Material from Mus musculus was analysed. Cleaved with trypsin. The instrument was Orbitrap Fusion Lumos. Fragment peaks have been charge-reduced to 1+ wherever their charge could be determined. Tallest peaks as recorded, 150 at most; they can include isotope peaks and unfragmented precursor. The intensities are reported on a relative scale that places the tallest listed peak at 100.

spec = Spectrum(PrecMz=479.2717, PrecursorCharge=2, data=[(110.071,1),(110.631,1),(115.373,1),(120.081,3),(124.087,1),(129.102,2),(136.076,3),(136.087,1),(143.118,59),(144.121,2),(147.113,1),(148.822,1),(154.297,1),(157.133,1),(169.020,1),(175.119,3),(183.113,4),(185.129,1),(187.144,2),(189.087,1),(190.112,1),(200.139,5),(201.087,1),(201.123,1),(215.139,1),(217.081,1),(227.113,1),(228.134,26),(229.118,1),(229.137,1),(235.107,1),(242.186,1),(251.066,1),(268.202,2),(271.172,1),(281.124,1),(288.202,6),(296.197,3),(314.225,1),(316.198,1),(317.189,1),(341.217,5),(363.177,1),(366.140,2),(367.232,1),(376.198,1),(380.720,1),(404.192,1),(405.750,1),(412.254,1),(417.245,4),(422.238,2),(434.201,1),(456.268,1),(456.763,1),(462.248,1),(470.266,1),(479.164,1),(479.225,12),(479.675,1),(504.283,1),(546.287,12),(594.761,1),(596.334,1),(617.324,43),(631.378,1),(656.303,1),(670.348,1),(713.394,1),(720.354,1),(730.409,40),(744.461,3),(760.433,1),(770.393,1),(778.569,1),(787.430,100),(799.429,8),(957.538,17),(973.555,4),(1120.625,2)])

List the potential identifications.
1. [+57.0215]-IGLAEEIR (prob. 0.85)
2. something unlisted (prob. 0.15)

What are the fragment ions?
a1 at 143.118; a1 isotope at 144.121; internal LA-CO at 157.133; y1 at 175.119; internal LA at 185.129; a2 at 200.139; internal AE at 201.087; b2 at 228.134; b2 isotope at 229.137; y2 at 288.202; b3 at 341.217; b4 at 412.254; y3 at 417.245; parent-H2O++ at 470.266; y4 at 546.287; y5 at 617.324; y6 at 730.409; y7 at 787.430; parent at 957.538

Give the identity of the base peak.
mz=787.430; ion=y7; description=the last 7 residues (GLAEEIR), charge 1+

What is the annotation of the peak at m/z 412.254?
m/z 412.254 is labelled b4, which refers to the first 4 residues (IGLA), charge 1+.